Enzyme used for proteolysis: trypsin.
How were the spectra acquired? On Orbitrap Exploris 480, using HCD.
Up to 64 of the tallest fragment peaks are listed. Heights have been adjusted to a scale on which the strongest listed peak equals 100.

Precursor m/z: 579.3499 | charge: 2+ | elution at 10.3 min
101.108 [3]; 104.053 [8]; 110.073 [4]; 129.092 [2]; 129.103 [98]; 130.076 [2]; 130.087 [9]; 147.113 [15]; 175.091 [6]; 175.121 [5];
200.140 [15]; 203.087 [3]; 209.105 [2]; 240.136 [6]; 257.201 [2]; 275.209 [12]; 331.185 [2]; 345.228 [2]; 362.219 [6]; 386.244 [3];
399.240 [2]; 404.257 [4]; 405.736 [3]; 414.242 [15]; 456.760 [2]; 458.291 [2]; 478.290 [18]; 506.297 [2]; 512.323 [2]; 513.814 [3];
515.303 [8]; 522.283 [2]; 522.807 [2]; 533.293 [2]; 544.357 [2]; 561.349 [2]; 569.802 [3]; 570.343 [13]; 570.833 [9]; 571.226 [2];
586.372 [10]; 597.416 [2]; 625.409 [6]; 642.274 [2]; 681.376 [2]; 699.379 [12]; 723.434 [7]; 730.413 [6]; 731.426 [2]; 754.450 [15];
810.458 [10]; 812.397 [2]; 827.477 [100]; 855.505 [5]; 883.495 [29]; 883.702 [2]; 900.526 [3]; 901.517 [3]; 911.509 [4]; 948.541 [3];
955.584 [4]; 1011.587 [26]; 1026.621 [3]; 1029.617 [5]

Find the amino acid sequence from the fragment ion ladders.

The 2+ precursor at m/z 579.3499 corresponds to a neutral mass of 1156.685 Da.

y series, C-terminal residue first, counted from water plus a proton (19.018):
y1 147.113: +128.095 = K
y2 275.209: +128.096 = K
y3 404.257: +129.048 = E
y4 533.293: +129.036 = E
MH+ minus the last y ion: 624.40 = an unread stretch

b series read N-terminus first; origin at a proton (1.007):
b? 399.240: +398.233 = an unread stretch
b? 512.323: +113.083 = L/I
b? 625.409: +113.086 = L/I
b? 754.450: +129.041 = E
b? 883.495: +129.045 = E
b? 1011.587: +128.092 = K
Last b ion to MH+ minus water: 128.09 = K

Combined: {398.233}LLEEKK. These steps give only the mass of each gap. Any L could be I.

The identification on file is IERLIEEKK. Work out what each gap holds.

IER accounts for the 398.233 gap (calc. 398.228).
The peptide's calculated mass is 1156.682 Da.

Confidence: near certain
Labelled peaks: {"y1-18": 129.10, "b7": 883.50, "b8": 1011.59, "y1": 147.11, "b6": 754.45, "prec-18^2+": 570.34, "y2": 275.21, "y1-17": 130.09, "prec-17^2+": 570.83, "b5": 625.41, "y3": 404.26, "y3-18": 386.24, "imm. K": 101.11, "b8^2+": 506.30, "y7^2+": 458.29, "y2-18": 257.20, "b3": 399.24, "y8^2+": 522.81, "y4": 533.29, "a5": 597.42, "b4": 512.32}
Probably co-isolated: GGMTSHAAVVAR, charge 2, m/z 578.80; its peaks: y1 175.12, y3 345.23, y6 586.37, b7 642.27, y7 723.43, y8 810.46, y9 911.51